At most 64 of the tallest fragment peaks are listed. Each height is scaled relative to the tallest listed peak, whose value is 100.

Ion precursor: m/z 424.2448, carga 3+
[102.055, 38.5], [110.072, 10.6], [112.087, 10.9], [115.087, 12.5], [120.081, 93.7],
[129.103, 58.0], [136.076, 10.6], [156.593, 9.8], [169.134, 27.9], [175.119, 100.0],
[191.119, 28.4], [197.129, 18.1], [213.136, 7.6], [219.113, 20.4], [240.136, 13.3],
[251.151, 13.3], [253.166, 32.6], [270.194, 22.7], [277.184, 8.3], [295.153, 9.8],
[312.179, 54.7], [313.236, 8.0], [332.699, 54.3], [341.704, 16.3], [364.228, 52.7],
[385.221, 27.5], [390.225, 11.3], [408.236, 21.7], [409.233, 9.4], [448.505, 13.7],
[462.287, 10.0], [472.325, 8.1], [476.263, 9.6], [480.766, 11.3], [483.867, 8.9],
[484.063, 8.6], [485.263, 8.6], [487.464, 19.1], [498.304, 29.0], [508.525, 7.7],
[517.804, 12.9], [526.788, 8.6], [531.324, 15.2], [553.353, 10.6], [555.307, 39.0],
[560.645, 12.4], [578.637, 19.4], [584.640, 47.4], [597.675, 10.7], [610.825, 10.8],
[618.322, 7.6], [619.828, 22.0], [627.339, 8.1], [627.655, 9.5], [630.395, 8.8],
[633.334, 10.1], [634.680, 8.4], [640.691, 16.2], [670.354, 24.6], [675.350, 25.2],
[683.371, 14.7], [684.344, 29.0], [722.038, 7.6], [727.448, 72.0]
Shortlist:
- FAEPVPVEKVR	99%
PTMs: none
Molecular formula: C59H95N15O16
Monoisotopic mass: 1269.7081 Da
Precursor error: +3.5 ppm
Intensity explained: 33%
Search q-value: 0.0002
Neutral mass: 1269.713 Da
Fragment matches:
102.055	E immonium
112.087	R-NH3 immonium
120.081	F immonium
175.119	y1+
191.119	a2+
219.113	b2+
364.228	y6++
462.287	y8++
517.804	y9-H2O++
531.324	y4+
630.395	y5+
727.448	y6+

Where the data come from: The sample was taken from Desulfofundulus sp. TPOSR. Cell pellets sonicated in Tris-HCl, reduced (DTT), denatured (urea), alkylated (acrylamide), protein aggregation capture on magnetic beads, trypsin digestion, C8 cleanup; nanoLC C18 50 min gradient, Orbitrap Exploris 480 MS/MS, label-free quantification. Recorded for this sample: strain: TPOSR (DSM 110707); genome: GCF_011393055.1; material: cells; treatment: lactate (20 mM) as electron donor; time: mid-exponential phase. Protein digestion was performed with trypsin. Fragmentation by HCD; spectra measured on Orbitrap Exploris 480.